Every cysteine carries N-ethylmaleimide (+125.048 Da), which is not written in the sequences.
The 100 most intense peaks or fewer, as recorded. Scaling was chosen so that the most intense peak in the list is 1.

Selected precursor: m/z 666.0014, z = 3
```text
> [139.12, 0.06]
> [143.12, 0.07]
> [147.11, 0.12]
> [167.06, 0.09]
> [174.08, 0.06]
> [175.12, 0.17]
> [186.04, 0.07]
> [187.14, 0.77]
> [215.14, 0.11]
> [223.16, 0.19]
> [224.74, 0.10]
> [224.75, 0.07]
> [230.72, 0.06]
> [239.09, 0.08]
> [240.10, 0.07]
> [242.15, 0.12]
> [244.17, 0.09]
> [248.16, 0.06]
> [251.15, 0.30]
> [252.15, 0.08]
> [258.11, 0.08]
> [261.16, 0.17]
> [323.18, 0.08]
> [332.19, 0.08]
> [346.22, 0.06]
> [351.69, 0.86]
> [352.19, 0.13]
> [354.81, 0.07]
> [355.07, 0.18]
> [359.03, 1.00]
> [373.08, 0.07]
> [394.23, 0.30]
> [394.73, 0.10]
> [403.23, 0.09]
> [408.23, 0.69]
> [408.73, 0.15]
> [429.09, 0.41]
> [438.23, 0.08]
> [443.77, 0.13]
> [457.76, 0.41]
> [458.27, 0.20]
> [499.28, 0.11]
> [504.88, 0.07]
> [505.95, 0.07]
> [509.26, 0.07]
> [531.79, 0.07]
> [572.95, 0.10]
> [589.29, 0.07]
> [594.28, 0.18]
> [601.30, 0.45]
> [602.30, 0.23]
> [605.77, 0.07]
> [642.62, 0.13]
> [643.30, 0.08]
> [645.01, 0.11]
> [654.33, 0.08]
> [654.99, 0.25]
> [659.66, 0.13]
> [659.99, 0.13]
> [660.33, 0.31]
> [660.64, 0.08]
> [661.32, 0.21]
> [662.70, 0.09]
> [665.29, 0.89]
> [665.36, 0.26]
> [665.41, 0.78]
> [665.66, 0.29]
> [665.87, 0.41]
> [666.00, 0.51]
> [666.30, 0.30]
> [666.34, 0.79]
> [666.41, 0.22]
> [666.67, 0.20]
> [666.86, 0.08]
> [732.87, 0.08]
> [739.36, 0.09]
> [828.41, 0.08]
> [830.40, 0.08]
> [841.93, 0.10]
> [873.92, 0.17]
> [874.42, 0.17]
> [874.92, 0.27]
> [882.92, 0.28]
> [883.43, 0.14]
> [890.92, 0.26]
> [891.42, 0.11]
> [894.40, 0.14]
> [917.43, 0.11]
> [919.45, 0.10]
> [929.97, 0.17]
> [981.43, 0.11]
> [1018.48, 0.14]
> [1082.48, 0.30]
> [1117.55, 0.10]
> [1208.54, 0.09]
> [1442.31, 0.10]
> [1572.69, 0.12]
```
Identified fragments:
m/z 147.11: y1
m/z 261.16: y2
m/z 332.19: y3
m/z 403.23: y4
m/z 660.33: y6
m/z 894.40: y8
m/z 981.43: y9
m/z 1082.48: y10
m/z 929.97: y18 2+
m/z 251.15: b2
m/z 323.18: b6 2+
m/z 351.69: b7 2+
m/z 408.23: b8 2+
m/z 457.76: b9 2+
m/z 732.87: b14 2+
m/z 643.30: y6-NH3
m/z 830.40: y8-CH4SO
m/z 917.43: y9-CH4SO
m/z 1018.48: y10-CH4SO
m/z 1117.55: y11-CH4SO
m/z 346.22: b3-H2O
m/z 499.28: b10-H2O 2+
m/z 223.16: a2
m/z 666.00: precursor 3+
m/z 252.15: b2 isotope
m/z 352.19: b7 2+ isotope
m/z 408.73: b8 2+ isotope
m/z 458.27: b9 2+ isotope
Call: HLLGSHGLVTSSM[Oxidation]QEAANK
Est. probability: 0.99
Mods: oxidation on M13; Molecular formula: C83H138N26O29S; Precursor error: -1.0 ppm; Bond coverage: 14 of 18

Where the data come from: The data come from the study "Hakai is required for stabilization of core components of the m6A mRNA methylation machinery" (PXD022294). Origin (species): Drosophila melanogaster. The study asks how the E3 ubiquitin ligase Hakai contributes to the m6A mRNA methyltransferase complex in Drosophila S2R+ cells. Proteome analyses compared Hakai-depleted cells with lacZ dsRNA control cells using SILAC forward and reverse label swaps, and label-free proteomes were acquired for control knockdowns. Sample conditions: strain: S2R+; material: cells; genotype: control knockdown (lacZ dsRNA). The proteins were cleaved with trypsin. Run on Q Exactive Plus, fragmented with HCD.